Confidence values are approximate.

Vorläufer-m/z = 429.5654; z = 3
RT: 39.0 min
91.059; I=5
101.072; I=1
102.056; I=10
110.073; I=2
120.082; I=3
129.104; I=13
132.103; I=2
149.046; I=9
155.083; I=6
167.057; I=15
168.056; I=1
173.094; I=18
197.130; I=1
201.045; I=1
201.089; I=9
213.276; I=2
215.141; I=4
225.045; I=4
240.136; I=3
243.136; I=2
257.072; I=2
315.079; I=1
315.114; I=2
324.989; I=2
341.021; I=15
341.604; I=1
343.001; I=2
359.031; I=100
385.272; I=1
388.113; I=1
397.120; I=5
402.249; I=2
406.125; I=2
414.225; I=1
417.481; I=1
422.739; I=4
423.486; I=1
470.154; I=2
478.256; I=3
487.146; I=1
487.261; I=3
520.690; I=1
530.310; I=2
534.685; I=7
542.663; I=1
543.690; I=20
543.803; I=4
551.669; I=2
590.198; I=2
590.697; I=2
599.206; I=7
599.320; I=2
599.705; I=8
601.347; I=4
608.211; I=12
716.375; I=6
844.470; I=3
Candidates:
1. AELEKDAQNRL, probability 0.99
Mods: none
Monoisotopic mass: 1285.6626 Da
Precursor error: +9.1 ppm
Explained intensity: 21%
Source protein: Transcriptional regulator QRICH1 (QRICH1, Q2TAL8)
Taxon: Homo sapiens
Residues the ladder does not order: A1-E2, N9-R10
Fragment assignments:
- Q immonium, 101.072
- E immonium, 102.056
- y(1), 132.103
- a(2), 173.094
- b(2), 201.089
- y(3), 402.249
- y(7)-NH3^2, 414.225
- y(7)^2, 422.739
- y(8)-H2O^2, 478.256
- y(8)^2, 487.261
- y(4), 530.310
- y(9)^2, 543.803
- y(10)-H2O^2, 599.320
- y(5), 601.347
- y(6), 716.375
- y(7), 844.470

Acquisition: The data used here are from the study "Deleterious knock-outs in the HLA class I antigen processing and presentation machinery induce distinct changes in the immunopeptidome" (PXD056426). The sample was prepared from Homo sapiens. Data were acquired on peptides that had not been treated with a protease. Data were collected with HCD fragmentation on Q Exactive HF.